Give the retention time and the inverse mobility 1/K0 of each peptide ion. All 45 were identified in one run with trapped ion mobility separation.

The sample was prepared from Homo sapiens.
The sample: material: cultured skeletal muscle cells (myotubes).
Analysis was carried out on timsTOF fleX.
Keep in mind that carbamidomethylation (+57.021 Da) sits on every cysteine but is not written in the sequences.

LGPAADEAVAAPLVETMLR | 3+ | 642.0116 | 49.5 min | 0.865
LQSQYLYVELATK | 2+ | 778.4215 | 33.2 min | 0.950
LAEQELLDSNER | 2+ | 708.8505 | 20.8 min | 0.896
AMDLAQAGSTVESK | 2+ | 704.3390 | 19.5 min | 0.892
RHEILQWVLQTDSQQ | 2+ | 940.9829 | 33.5 min | 0.995
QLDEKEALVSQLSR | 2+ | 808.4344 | 23.3 min | 0.972
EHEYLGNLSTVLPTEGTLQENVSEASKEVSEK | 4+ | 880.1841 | 41.3 min | 0.950
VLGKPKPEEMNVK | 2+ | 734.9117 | 10.0 min | 0.893
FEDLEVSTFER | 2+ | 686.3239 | 30.3 min | 0.875
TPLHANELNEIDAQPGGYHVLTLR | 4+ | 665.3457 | 31.6 min | 0.859
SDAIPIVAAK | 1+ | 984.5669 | 22.1 min | 1.275
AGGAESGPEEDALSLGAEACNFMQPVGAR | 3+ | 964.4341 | 46.6 min | 1.004
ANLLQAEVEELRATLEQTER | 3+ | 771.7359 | 53.8 min | 0.858
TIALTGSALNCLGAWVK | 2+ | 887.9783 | 48.3 min | 1.016
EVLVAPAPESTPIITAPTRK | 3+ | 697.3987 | 30.0 min | 0.896
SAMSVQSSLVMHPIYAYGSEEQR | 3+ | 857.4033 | 32.7 min | 0.901
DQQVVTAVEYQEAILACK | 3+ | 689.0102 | 38.5 min | 0.869
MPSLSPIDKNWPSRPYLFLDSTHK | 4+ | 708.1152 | 38.6 min | 0.858
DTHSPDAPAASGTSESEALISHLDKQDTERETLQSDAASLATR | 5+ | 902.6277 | 32.2 min | 0.943
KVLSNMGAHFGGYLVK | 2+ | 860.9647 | 23.4 min | 1.010
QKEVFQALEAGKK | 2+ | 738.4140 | 13.6 min | 0.933
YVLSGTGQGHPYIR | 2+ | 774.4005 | 17.6 min | 0.993
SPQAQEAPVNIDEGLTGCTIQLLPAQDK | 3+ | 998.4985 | 44.4 min | 1.053
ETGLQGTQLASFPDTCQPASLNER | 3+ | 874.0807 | 33.4 min | 0.897
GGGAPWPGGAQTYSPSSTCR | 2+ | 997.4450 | 22.5 min | 1.021
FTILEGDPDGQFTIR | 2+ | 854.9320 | 40.2 min | 0.955
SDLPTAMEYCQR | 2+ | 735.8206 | 21.9 min | 0.897
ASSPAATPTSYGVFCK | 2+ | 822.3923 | 23.7 min | 0.957
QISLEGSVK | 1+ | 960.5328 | 16.5 min | 1.274
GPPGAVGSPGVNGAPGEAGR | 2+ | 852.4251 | 15.9 min | 0.946
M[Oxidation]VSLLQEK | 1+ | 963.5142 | 17.3 min | 1.272
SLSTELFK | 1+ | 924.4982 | 25.4 min | 1.270
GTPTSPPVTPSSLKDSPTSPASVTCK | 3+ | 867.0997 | 23.4 min | 0.900
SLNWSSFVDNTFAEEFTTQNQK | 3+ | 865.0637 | 54.4 min | 0.869
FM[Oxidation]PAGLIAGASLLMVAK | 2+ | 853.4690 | 54.0 min | 1.009
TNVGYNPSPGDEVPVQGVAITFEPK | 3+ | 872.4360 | 40.5 min | 0.994
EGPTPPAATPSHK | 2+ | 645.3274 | 8.4 min | 0.853
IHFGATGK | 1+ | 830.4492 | 8.7 min | 1.212
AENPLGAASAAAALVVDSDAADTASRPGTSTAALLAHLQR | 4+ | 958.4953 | 51.9 min | 1.053
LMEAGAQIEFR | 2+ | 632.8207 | 26.7 min | 0.875
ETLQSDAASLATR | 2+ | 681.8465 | 21.2 min | 0.889
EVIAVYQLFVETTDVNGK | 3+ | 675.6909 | 54.4 min | 0.862
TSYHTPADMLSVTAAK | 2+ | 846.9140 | 25.5 min | 0.991
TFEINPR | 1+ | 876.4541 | 16.9 min | 1.229
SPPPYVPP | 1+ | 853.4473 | 22.7 min | 1.185